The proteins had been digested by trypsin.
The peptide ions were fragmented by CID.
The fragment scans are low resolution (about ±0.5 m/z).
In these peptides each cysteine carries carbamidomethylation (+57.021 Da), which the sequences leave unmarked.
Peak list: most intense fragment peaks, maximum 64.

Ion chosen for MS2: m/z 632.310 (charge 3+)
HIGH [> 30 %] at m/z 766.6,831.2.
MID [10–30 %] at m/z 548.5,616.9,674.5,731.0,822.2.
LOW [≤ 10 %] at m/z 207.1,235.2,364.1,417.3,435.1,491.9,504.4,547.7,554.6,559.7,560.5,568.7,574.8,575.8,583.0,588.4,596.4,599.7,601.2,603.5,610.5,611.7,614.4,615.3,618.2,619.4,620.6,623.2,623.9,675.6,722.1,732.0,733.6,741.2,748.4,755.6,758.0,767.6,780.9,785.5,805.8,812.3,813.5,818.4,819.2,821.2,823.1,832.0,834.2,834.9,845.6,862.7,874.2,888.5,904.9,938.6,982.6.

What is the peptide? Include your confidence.
SFEAIDLHHNIYENGK[Label:13C(6)15N(2)] (prob. 99%)

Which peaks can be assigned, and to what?
618.2 y5
982.6 y8
560.5 y9^2
616.9 y10^2
674.5 y11^2
731.0 y12^2
766.6 y13^2
831.2 y14^2
235.2 b2
364.1 b3
435.1 b4
583.0 b10^2
785.5 b13^2
207.1 a2
748.4 a7
548.5 b5 or y14-H2O^3
822.2 y14-H2O^2 or y14-NH3^2
619.4 y5 isotope

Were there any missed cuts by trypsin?
There are none.

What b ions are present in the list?
b2, b3, b4, b10 and b13.